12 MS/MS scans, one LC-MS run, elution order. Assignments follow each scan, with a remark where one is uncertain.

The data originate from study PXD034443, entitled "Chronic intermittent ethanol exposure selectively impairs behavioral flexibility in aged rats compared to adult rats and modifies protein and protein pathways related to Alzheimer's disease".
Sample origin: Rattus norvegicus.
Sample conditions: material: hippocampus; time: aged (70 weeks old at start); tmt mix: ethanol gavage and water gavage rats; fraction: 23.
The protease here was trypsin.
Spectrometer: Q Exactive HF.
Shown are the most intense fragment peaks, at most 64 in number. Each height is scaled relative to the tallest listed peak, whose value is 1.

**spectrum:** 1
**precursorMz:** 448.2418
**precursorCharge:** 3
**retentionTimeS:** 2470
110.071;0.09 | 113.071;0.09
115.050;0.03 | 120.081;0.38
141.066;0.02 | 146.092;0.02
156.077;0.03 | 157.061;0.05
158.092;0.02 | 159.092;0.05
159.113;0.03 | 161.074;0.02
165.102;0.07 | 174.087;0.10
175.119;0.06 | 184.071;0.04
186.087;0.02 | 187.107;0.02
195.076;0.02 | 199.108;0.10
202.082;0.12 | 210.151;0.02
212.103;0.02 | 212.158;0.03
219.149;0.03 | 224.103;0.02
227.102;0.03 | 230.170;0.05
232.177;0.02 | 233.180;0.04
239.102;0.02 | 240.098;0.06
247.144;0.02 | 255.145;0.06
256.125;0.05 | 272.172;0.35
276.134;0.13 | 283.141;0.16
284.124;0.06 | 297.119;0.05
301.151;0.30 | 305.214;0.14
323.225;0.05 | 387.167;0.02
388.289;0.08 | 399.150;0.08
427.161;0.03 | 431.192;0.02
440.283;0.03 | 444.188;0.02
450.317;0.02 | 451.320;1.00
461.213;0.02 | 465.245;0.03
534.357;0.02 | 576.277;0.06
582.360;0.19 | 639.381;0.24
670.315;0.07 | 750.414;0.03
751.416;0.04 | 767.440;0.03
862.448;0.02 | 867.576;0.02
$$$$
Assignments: y1 at 451.320 | y2 at 582.360 | y3 at 639.381 | y4 at 767.440 | b2 at 202.082 | b3 at 301.151 | b5 at 576.277 | y4-17 at 750.414 | b2-18 at 184.071 | b3-18 at 283.141 | b3-17 at 284.124 | b4-17 at 431.192 | a2 at 174.087 | internal QG-28 at 158.092 | internal SV-28 at 159.113 | internal QG at 186.087 | internal SV at 187.107 | internal VF-28 at 219.149 | internal VF at 247.144 | internal FQ at 276.134 | internal FQQG at 461.213 | imm F at 120.081 | intact tag at 305.214
Assignment: NSVFQQGMK[+304.2071]
Assignment confidence: 0.99
Other contenders: none close
Monoisotopic mass: 1341.7036 Da; Precursor mass error: +0.0 ppm; Bonds covered: 6 of 8; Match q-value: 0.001

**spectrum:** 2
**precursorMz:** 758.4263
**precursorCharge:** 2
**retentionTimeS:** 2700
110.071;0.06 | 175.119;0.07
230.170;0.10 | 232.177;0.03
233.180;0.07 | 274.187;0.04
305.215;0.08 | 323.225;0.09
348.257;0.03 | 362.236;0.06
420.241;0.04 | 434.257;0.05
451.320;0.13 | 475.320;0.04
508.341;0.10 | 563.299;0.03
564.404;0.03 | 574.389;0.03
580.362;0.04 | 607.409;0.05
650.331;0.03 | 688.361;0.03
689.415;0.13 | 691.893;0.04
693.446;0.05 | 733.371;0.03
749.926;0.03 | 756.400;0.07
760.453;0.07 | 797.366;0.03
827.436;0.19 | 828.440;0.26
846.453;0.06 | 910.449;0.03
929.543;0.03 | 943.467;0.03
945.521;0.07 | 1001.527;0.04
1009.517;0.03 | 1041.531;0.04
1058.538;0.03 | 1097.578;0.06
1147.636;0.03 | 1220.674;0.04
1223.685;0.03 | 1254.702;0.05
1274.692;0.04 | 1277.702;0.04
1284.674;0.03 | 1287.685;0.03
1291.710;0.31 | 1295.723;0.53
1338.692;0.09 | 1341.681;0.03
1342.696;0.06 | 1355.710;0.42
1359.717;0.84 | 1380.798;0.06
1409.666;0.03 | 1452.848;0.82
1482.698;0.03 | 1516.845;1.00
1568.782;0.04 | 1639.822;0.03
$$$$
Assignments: y1 at 175.119 | y8 at 756.400 | y9 at 827.436 | y11 at 1041.531 | b1 at 362.236 | b2 at 475.320 | b3 at 574.389 | b4 at 689.415 | b5 at 760.453 | b11 at 1254.702 | intact tag at 305.215
Assignment: [+304.2071]-GLVDAPAPSAASR
Assignment confidence: 0.85
Other contenders: none close
Monoisotopic mass: 1514.8377 Da; Precursor mass error: +0.2 ppm; Bonds covered: 7 of 12; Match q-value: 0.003; Taxon: Rattus norvegicus; Termini: one end was not made by the enzyme

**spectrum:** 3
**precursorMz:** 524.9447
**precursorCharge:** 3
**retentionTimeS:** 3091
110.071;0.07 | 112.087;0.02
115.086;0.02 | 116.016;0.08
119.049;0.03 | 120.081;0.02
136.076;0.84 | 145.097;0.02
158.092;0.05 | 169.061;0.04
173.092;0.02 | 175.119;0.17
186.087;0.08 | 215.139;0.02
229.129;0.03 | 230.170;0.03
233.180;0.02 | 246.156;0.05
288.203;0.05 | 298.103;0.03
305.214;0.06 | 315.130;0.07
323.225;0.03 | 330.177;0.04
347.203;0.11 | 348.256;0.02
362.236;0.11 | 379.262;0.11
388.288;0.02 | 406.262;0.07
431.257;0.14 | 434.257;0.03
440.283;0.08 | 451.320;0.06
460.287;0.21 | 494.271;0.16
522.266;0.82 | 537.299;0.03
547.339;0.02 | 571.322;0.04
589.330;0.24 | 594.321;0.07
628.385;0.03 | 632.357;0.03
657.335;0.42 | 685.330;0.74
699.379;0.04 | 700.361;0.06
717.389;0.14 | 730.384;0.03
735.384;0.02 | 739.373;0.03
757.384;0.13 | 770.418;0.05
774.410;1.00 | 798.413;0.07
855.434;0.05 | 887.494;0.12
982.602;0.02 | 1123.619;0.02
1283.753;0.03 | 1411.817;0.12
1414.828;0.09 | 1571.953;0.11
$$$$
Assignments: y1 at 175.119 | y2 at 246.156 | y3 at 347.203 | y4 at 460.287 | y5 at 589.330 | y6 at 717.389 | y7 at 774.410 | y8 at 887.494 | b1 at 362.236 | b2 at 522.266 | b3 at 685.330 | b4 at 798.413 | b5 at 855.434 | y1-17 at 158.092 | y2-17 at 229.129 | y3-17 at 330.177 | y5-18 at 571.322 | y6-18 at 699.379 | y6-17 at 700.361 | y7-17 at 757.384 | a2 at 494.271 | a3 at 657.335 | a4 at 770.418 | internal TA-28 at 145.097 | internal TA at 173.092 | internal GQ at 186.087 | internal LT at 215.139 | internal GQE at 315.130 | imm R-17 at 112.087 | imm Y at 136.076 | intact tag at 305.214
Assignment: [+304.2071]-GC[+57.0215]YIGQELTAR as its M+1 isotope
Assignment confidence: 0.99
Other contenders: none close
Monoisotopic mass: 1570.8098 Da; Bonds covered: 10 of 10; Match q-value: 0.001; Taxon: Rattus norvegicus

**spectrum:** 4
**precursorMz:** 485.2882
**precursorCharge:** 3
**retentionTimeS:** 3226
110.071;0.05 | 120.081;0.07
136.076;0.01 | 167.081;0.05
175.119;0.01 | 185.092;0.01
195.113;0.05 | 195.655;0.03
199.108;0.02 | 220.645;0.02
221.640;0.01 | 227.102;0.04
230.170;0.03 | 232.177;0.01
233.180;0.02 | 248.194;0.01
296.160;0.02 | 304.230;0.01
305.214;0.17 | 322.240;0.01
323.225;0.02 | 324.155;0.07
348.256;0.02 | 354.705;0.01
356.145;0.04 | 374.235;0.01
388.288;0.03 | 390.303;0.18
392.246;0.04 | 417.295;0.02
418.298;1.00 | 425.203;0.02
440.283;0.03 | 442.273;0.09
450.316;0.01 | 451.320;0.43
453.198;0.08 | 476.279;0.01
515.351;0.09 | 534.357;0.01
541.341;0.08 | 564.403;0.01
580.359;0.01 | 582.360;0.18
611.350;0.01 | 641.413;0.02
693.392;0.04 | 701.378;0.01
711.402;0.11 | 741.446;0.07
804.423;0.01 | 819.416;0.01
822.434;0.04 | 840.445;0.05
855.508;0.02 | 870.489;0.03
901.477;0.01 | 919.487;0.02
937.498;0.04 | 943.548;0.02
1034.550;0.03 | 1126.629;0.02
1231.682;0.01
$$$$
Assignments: y1 at 451.320 | y2 at 582.360 | y3 at 711.402 | y4 at 840.445 | y5 at 937.498 | y6 at 1034.550 | b1 at 418.298 | b2 at 515.351 | b4 at 741.446 | b5 at 870.489 | y3-18 at 693.392 | y4-18 at 822.434 | y5-18 at 919.487 | a1 at 390.303 | internal PP at 195.113 | internal PE-28 at 199.108 | internal PE at 227.102 | internal PPE at 324.155 | internal PEE at 356.145 | internal PPEE at 453.198 | intact tag at 305.214
Assignment: [+304.2071]-IPPEEMK[+304.2071] as its M+2 isotope
Assignment confidence: 0.99
Other contenders: none close
Monoisotopic mass: 1450.8351 Da; Bonds covered: 6 of 6; Taxon: Rattus norvegicus

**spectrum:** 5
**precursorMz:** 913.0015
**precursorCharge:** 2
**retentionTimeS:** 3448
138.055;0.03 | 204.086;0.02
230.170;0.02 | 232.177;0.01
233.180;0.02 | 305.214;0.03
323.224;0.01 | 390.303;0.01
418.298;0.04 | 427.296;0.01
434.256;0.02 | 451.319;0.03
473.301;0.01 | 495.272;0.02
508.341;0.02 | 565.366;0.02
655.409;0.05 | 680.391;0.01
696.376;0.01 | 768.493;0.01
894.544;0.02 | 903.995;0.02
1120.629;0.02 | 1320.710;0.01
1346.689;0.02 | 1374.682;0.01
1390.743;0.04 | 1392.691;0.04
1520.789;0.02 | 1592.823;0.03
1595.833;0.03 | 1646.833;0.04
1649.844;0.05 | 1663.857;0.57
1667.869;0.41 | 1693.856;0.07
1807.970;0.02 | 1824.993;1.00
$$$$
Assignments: y1 at 451.319 | y9 at 1320.710 | y10^2+ at 696.376 | b1 at 434.256 | b10 at 1374.682 | a10 at 1346.689 | parent-18^2+ at 903.995 | parent at 1824.993 | intact tag at 305.214
Assignment: [+304.2071]-EAAENSLVAYK[+304.2071] plus a sodium ion in place of a proton (+21.982 Da), site not determined
Assignment confidence: 0.30
Other contenders: none close

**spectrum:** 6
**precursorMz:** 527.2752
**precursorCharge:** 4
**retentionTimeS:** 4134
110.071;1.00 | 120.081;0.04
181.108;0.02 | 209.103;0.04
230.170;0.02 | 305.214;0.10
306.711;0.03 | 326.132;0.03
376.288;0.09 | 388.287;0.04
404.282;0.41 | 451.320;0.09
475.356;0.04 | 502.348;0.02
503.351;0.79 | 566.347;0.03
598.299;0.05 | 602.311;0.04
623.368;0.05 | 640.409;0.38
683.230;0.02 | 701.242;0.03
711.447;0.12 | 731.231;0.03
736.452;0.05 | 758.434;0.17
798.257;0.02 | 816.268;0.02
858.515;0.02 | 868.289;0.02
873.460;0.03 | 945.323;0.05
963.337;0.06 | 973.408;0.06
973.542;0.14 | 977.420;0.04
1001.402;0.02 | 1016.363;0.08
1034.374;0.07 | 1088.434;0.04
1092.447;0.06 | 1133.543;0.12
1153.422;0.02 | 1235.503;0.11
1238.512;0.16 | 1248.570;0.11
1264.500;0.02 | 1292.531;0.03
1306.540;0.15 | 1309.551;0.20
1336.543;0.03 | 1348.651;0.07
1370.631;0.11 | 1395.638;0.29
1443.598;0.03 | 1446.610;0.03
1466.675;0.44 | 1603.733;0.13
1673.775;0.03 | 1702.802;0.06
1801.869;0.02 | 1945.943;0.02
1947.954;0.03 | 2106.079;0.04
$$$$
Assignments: y1 at 451.320 | y2 at 566.347 | y3 at 623.368 | y4 at 736.452 | y5 at 873.460 | y7 at 1133.543 | y8 at 1248.570 | y9 at 1395.638 | y10 at 1466.675 | y11 at 1603.733 | y12 at 1702.802 | b1 at 404.282 | b2 at 503.351 | b3 at 640.409 | b4 at 711.447 | b5 at 858.515 | b6 at 973.542 | b9 at 1370.631 | a1 at 376.288 | a2 at 475.356 | parent at 2106.079 | internal HA-28 at 181.108 | internal HA at 209.103 | imm H at 110.071 | imm F at 120.081 | intact tag at 305.214
Assignment: [+304.2071]-VVHAFDMEDLGDK[+304.2071] and a sodium ion in place of a proton (+21.982 Da), position not fixed by the fragments
Assignment confidence: 0.90
Other contenders: none close
Taxon: Rattus norvegicus

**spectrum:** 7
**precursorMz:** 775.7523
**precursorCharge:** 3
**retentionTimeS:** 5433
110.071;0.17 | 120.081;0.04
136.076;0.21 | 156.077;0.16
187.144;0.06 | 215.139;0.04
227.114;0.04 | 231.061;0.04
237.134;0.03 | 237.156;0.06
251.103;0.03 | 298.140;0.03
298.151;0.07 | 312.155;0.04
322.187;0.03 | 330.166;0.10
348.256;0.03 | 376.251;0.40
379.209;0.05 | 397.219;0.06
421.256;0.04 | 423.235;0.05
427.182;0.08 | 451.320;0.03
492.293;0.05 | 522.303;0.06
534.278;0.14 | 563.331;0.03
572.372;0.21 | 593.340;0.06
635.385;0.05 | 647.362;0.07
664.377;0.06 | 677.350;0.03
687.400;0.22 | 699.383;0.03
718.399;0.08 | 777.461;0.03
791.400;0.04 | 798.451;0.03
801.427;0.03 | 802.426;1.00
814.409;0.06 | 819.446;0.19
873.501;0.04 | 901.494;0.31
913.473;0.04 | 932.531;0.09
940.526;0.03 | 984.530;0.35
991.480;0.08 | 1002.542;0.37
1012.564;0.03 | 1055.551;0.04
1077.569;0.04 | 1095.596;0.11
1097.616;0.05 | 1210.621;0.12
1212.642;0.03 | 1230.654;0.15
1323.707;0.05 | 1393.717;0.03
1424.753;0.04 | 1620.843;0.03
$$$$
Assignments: y1 at 156.077 | y2 at 227.114 | y3 at 298.151 | y4 at 397.219 | y5 at 534.278 | y6 at 647.362 | y7 at 718.399 | y8 at 819.446 | y9 at 932.531 | y10 at 1095.596 | y11 at 1210.621 | y12 at 1323.707 | y13 at 1424.753 | b1 at 376.251 | b3 at 572.372 | b4 at 687.400 | b5 at 802.426 | b6 at 901.494 | b7 at 1002.542 | b9 at 1230.654 | b10 at 1393.717 | y4-18 at 379.209 | y15-18 at 1620.843 | b7-18 at 984.530 | b8-18 at 1097.616 | b9-18 at 1212.642 | a1 at 348.256 | a6 at 873.501 | internal TL-28 at 187.144 | internal TL at 215.139 | internal DD at 231.061 | internal HV at 237.134 | internal PVD at 312.155 | internal ALH at 322.187 | internal TLD at 330.166 | internal ALHV at 421.256 | internal TALH at 423.235 | internal PVDD at 427.182 | imm H at 110.071 | imm Y at 136.076
Assignment: [+304.2071]-APVDDVTLDYLTALHVAAH
Assignment confidence: 0.99
Other contenders: none close
Monoisotopic mass: 2324.2337 Da; Precursor mass error: +0.6 ppm; Bonds covered: 17 of 18; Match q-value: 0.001; Termini: one end was not made by the enzyme

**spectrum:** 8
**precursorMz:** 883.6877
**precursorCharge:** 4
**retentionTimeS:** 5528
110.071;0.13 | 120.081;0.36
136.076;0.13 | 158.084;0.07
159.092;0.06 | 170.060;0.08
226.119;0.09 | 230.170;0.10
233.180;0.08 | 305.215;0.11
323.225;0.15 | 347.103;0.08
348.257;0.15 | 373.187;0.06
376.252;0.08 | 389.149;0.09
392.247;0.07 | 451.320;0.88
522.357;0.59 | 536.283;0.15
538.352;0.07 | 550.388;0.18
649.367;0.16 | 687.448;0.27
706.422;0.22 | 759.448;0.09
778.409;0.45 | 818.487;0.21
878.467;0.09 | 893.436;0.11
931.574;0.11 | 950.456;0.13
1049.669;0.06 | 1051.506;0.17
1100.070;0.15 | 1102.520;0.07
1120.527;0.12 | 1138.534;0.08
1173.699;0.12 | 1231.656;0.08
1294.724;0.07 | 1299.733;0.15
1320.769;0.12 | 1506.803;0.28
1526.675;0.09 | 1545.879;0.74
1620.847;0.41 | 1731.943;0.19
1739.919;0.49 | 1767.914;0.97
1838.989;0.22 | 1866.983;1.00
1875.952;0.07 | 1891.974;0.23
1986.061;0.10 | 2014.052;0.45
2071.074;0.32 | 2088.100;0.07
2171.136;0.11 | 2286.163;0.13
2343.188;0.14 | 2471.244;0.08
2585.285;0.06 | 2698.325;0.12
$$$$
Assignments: y1 at 451.320 | y2 at 550.388 | y3 at 687.448 | y4 at 818.487 | y5 at 931.574 | y7 at 1173.699 | y8 at 1320.769 | y10 at 1545.879 | y12 at 1731.943 | y13 at 1891.974 | b1 at 376.252 | b2 at 536.283 | b3 at 649.367 | b4 at 778.409 | b5 at 893.436 | b6 at 950.456 | b7 at 1051.506 | b8 at 1138.534 | b11 at 1526.675 | b8-18 at 1120.527 | a1 at 348.257 | internal C[+57.0215]GE at 347.103 | internal PQF at 373.187 | internal C[+57.0215]ID at 389.149 | imm H at 110.071 | imm F at 120.081 | intact tag at 305.215
Assignment: [+304.2071]-AC[+57.0215]IEN[+0.9840]GTSC[+57.0215]IDIC[+57.0215]GEPQFLELMHVK[+304.2071] as its M+1 isotope
Assignment confidence: 0.90
Other contenders: none close
Monoisotopic mass: 3529.7211 Da; Bonds covered: 19 of 24; Taxon: Rattus norvegicus

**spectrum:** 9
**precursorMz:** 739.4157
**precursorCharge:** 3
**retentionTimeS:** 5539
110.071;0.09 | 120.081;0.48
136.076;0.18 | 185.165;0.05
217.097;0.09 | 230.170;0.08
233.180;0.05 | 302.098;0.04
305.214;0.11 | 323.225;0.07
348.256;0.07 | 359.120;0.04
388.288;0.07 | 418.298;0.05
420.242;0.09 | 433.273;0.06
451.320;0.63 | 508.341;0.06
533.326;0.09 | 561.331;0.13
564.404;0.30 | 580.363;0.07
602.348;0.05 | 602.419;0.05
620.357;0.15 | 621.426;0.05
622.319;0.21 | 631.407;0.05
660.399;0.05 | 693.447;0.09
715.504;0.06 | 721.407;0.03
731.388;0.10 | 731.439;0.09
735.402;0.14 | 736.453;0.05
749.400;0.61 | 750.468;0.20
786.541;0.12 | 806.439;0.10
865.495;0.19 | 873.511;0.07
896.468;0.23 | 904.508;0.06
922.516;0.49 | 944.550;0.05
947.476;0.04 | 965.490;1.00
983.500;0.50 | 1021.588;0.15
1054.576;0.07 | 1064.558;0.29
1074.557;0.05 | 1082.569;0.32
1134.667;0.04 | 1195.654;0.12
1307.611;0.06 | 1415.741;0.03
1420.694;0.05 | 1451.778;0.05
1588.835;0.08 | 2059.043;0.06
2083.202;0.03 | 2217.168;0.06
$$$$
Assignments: y1 at 451.320 | y2 at 564.404 | y3 at 693.447 | y4 at 750.468 | y5 at 865.495 | y6 at 922.516 | y7 at 1021.588 | y8 at 1134.667 | b1 at 420.242 | b2 at 533.326 | b3 at 620.357 | b4 at 749.400 | b5 at 896.468 | b6 at 983.500 | b7 at 1082.569 | b8 at 1195.654 | y6-18 at 904.508 | b3-18 at 602.348 | b4-18 at 731.388 | b6-18 at 965.490 | b7-18 at 1064.558 | a4 at 721.407 | a7 at 1054.576 | internal N[+0.9840]GE at 302.098 | internal GN[+0.9840]GE at 359.120 | imm F at 120.081 | intact tag at 305.214
Assignment: [+304.2071]-DLSEFSVIVGN[+0.9840]GEIK[+304.2071]
Assignment confidence: 0.99
Other contenders: none close
Monoisotopic mass: 2215.2233 Da; Precursor mass error: +0.9 ppm; Bonds covered: 14 of 14; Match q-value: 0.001; Taxon: Rattus norvegicus

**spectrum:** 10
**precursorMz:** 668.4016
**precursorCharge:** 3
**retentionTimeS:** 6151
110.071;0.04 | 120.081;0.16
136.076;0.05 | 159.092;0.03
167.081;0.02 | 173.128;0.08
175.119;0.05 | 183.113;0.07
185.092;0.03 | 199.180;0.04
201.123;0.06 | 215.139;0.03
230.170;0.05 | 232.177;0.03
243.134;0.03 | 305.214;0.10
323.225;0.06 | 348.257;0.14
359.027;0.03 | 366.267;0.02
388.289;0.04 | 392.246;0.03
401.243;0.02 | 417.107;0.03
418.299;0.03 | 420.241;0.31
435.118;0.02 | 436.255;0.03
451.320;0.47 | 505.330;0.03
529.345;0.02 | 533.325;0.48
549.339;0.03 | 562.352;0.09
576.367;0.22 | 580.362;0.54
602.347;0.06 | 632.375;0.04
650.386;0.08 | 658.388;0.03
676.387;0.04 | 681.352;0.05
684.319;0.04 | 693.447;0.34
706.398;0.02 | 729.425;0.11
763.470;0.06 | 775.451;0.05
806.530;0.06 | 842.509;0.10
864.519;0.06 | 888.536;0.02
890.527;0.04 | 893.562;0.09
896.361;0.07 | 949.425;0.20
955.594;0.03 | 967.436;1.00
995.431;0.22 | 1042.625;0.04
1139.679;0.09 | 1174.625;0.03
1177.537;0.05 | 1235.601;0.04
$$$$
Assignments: y1 at 175.119 | y4 at 529.345 | y5 at 658.388 | y6 at 729.425 | y7 at 842.509 | y8 at 955.594 | y9 at 1042.625 | y10 at 1139.679 | b1 at 436.255 | b2 at 549.339 | b3 at 650.386 | b4 at 763.470 | b5 at 864.519 | b3-18 at 632.375 | intact tag at 305.214
Assignment: [+304.2071]-MLTLTPSILAELQLR
Assignment confidence: 0.90
Other contenders: none close
Monoisotopic mass: 2002.1821 Da; Precursor mass error: +0.4 ppm; Bonds covered: 12 of 14; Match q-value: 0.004; Taxon: Rattus norvegicus; Termini: one end was not made by the enzyme

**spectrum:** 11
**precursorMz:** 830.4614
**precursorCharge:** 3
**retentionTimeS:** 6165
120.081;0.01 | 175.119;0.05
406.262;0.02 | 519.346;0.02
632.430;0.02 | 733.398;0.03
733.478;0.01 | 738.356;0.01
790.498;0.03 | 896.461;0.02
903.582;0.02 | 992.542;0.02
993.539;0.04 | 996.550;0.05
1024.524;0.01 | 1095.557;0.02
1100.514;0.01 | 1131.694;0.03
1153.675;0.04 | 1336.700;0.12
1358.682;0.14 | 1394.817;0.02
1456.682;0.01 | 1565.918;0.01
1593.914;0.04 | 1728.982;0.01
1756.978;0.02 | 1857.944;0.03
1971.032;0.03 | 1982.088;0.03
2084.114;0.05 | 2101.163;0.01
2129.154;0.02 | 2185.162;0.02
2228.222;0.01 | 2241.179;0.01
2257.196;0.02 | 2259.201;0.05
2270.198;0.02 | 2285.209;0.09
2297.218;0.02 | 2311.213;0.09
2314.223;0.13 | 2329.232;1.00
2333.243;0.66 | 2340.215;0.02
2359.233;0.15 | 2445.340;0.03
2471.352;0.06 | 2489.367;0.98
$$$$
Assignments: y1 at 175.119 | y6 at 733.398 | y7 at 896.461 | y8 at 1024.524 | y9 at 1095.557 | y11 at 1336.700 | y16 at 1857.944 | y17 at 1971.032 | y18 at 2084.114 | b1 at 406.262 | b2 at 519.346 | b3 at 632.430 | b4 at 733.478 | b5 at 790.498 | b6 at 903.582 | b8 at 1153.675 | b10 at 1394.817 | b12 at 1593.914 | b13 at 1756.978 | b15 at 1982.088 | b16 at 2129.154 | b17 at 2228.222 | y12-17 at 1456.682 | a12 at 1565.918 | a13 at 1728.982 | a16 at 2101.163 | parent at 2489.367 | imm F at 120.081
Assignment: [+304.2071]-TLLTGLLDLQAQYPQFVSR with a sodium ion in place of a proton (+21.982 Da) (unlocalised)
Assignment confidence: 0.90
Other contenders: none close
Taxon: Rattus norvegicus

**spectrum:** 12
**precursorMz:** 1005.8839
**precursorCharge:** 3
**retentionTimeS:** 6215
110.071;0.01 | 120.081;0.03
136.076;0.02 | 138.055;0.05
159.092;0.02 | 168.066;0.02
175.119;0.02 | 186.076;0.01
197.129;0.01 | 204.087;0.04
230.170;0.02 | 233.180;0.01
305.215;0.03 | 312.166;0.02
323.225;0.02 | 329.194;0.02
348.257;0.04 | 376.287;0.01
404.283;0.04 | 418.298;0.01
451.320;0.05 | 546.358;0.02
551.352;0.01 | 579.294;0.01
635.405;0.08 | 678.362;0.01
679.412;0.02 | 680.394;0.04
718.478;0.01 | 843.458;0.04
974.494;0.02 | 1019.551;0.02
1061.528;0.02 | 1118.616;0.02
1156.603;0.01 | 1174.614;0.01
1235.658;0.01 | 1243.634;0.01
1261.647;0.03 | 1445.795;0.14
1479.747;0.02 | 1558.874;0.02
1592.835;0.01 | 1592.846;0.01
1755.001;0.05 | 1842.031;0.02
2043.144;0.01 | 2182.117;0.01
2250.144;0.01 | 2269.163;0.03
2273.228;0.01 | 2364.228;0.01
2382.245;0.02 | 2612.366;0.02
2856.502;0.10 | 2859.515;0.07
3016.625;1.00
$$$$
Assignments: no ion series assigned
Assignment: no reliable match